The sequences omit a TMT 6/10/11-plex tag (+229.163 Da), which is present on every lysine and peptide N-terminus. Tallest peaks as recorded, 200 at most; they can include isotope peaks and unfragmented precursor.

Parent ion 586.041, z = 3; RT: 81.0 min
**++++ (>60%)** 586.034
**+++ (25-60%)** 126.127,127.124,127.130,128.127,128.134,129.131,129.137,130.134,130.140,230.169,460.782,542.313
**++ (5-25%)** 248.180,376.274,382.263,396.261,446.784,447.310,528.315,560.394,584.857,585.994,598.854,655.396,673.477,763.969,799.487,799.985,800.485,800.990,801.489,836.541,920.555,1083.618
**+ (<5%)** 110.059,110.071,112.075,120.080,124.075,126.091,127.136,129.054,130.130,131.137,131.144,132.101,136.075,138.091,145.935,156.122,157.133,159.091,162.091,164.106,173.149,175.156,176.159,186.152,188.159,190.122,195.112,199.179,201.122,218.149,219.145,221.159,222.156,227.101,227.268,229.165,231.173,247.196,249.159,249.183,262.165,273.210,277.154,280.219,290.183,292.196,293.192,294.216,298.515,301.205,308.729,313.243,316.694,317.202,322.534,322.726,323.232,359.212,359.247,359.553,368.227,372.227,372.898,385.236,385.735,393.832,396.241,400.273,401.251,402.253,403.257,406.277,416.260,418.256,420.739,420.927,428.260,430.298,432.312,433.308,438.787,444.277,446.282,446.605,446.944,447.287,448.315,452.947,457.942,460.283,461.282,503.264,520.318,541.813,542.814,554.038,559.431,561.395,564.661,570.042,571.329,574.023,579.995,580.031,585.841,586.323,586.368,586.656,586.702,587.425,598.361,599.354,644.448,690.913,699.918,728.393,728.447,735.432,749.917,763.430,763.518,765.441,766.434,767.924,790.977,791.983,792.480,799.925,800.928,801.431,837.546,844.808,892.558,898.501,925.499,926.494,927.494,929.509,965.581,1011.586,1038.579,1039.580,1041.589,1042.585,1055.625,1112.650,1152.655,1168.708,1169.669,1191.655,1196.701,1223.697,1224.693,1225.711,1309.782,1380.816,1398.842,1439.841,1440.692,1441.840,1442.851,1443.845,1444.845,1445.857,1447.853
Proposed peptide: KGFEYILAK (confidence 99%)
Share of listed intensity explained: 70% | Bond coverage: 8 of 8 | Organism: Homo sapiens | Neutral mass: 1755.101 Da | Order not shown by the fragments: none
Fragment ions:
- 586.03: precursor(3+)
- 129.14: reporter ion
- 128.13: reporter ion
- 460.78: b4(2+)
- 130.14: reporter ion
- 542.31: b5(2+)
- 127.12: reporter ion
- 127.13: reporter ion
- 130.13: reporter ion
- 128.13: reporter ion
- 126.13: reporter ion
- 129.13: reporter ion
- 230.17: intact tag
- 598.85: b6(2+)
- 560.39: y3
- 447.31: y2
- 376.27: y1
- 655.40: b7(2+)
- 673.48: y4
- 1083.62: b5
- 396.26: b3(2+)
- 920.56: b4
- 836.54: y5
- 120.08: immonium F
- 1169.67: y8
- 1196.70: b6
- 136.08: immonium Y
- 1055.63: a5
- 580.03: precursor-H2O(3+)
- 690.91: b8(2+)
- 586.37: precursor(3+) M+1
- 1309.78: b7
- 965.58: y6
- 461.28: b4(2+) M+1
- 763.52: a3
- 542.81: b5(2+) M+1
- 249.16: int. YI-CO
- 322.73: b2(2+)
- 231.17: intact tag M+1
- 892.56: a4
- 1380.82: b8
- 1168.71: a6
- 559.43: a1
- 599.35: b6(2+) M+1
- 130.13: reporter ion
- 294.22: b1(2+)
- 586.70: precursor(3+) M+2
- 131.14: reporter ion
- 1112.65: y7
- 277.15: int. YI
- 131.14: reporter ion
- 561.40: y3 M+1
- 448.32: y2 M+1
- 644.45: b2
- 837.55: y5 M+1
- 322.53: y6(3+)
- 127.14: reporter ion
- 359.25: y1-NH3

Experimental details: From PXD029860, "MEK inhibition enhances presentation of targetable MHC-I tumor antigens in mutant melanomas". Biological source: Homo sapiens. The sample: strain: SK-MEL-28; material: melanoma cells. Protease used: trypsin. Which instrument and fragmentation? Orbitrap Exploris 480 and HCD.